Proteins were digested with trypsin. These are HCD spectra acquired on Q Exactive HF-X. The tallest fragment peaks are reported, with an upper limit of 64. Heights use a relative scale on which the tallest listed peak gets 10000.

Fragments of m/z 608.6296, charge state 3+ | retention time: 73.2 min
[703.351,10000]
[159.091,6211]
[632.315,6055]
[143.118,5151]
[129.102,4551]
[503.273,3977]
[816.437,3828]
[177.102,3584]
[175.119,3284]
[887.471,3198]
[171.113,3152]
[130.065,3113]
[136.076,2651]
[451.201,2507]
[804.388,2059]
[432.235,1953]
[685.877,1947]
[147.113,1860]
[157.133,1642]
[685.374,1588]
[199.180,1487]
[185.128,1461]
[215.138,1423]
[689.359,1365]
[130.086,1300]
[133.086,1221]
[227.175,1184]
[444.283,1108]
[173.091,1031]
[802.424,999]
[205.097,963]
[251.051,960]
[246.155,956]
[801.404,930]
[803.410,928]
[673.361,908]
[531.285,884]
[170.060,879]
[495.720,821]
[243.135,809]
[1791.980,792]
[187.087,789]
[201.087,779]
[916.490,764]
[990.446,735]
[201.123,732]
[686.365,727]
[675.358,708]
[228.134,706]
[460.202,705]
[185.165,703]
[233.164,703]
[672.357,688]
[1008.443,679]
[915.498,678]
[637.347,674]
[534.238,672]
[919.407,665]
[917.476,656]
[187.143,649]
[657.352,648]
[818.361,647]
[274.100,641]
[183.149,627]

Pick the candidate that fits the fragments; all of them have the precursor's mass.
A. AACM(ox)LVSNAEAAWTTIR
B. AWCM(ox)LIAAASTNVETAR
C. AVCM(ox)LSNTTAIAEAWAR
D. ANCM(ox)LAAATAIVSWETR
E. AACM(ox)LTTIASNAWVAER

C; AVCM(ox)LSNTTAIAEAWAR.

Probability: 99%
Labelled peaks: 175.119 y1; 246.155 y2; 432.235 y3; 503.273 y4; 632.315 y5; 703.351 y6; 816.437 y7; 887.471 y8; 171.113 b2; 534.238 b5; 1008.443 b10; 818.361 b8-H2O; 919.407 b9-H2O; 990.446 b10-H2O; 143.118 a2; 157.133 int(AI-CO); 173.091 int(TA); 185.128 int(AI); 201.087 int(AE); 201.123 int(LS); 251.051 int(CM(ox)); 159.091 W immonium